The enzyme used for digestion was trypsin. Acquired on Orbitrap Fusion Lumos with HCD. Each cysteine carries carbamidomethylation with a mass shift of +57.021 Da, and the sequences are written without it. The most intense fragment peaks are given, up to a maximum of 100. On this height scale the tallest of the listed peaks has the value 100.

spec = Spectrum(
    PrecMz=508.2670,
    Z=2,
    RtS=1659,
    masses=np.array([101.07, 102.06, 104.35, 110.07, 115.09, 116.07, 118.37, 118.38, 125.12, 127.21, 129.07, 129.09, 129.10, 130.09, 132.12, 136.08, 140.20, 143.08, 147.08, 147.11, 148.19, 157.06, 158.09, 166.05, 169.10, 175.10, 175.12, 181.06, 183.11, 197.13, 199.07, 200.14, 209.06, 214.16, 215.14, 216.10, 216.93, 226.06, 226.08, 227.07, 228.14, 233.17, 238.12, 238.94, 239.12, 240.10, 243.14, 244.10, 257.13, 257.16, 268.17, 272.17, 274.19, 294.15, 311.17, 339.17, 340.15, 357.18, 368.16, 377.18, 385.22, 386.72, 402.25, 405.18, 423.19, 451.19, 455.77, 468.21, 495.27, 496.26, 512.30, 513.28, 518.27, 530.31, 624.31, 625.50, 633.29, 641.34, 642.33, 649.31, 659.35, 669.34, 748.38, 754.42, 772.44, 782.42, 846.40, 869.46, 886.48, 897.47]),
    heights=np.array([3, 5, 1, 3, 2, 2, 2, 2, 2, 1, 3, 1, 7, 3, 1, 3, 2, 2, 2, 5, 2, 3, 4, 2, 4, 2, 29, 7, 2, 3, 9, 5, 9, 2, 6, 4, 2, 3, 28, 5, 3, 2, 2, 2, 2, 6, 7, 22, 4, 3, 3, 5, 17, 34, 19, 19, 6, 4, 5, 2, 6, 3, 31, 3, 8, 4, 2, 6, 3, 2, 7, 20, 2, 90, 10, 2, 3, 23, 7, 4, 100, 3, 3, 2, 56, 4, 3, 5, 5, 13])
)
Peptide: ENLEQQVR - 99%
Formula: C41H70N14O16 | Precursor error: +9.9 ppm | Share of listed intensity explained: 68%
Ions assigned:
659.35 → y5
530.31 → y4
772.44 → y6
402.25 → y3
175.12 → y1
226.08 → b2-H2O
641.34 → y5-H2O
244.10 → b2
513.28 → y4-NH3
339.17 → b3-H2O
274.19 → y2
243.14 → int LE
642.33 → y5-NH3
512.30 → y4-H2O
340.15 → b3-NH3
215.14 → int LE-CO
385.22 → y3-NH3
468.21 → b4-H2O
227.07 → b2-NH3
886.48 → y7
102.06 → a1
200.14 → int NL-CO
869.46 → y7-NH3
257.13 → int QQ
158.09 → y1-NH3
216.10 → a2
357.18 → b3
228.14 → int NL
257.16 → y2-NH3
101.07 → Q immonium
386.72 → y6++
754.42 → y6-H2O